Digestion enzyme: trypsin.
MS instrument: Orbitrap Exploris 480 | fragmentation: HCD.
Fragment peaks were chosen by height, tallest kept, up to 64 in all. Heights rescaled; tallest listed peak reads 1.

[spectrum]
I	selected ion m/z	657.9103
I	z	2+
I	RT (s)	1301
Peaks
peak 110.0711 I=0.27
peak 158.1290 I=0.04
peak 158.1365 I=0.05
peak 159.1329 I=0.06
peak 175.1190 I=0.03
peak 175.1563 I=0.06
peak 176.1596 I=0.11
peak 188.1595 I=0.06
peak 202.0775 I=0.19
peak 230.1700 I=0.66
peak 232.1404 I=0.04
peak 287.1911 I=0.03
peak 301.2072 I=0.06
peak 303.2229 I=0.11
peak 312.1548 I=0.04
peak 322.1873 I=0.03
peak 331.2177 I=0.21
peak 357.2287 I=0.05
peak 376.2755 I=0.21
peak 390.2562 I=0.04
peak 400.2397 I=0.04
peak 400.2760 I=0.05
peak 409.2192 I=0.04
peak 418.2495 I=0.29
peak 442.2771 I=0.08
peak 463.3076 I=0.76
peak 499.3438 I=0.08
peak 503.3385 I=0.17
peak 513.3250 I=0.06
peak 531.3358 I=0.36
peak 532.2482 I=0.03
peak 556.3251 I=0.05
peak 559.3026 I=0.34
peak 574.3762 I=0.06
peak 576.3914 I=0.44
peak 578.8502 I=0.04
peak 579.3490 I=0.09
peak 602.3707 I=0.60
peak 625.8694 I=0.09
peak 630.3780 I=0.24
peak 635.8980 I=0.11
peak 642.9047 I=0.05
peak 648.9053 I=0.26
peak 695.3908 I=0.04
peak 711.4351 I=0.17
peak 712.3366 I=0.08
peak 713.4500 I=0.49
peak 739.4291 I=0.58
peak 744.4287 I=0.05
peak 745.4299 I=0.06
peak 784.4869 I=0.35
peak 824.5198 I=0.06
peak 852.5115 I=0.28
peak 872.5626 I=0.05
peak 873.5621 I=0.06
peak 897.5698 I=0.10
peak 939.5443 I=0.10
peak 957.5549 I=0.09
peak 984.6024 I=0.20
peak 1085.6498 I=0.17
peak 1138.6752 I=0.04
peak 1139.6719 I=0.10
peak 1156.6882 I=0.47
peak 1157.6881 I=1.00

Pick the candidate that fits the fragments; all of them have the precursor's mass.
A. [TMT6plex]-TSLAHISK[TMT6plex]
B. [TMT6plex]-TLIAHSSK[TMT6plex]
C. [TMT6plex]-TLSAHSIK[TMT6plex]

[TMT6plex]-TSLAHISK[TMT6plex], option A.

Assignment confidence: high
Marked peaks: 110.0711 imm. H, 230.1700 tag ion, 303.2229 a1, 322.1873 int(LAH), 331.2177 b1, 357.2287 y4²⁺, 376.2755 y1, 390.2562 a2, 400.2397 b2-H2O, 409.2192 int(SLAH), 418.2495 b2, 463.3076 y2, 503.3385 a3, 513.3250 b3-H2O, 531.3358 b3, 574.3762 a4, 576.3914 y3, 602.3707 b4, 648.9053 p-H2O²⁺, 711.4351 a5, 713.4500 y4, 739.4291 b5, 784.4869 y5, 824.5198 a6, 852.5115 b6, 897.5698 y6, 939.5443 b7, 984.6024 y7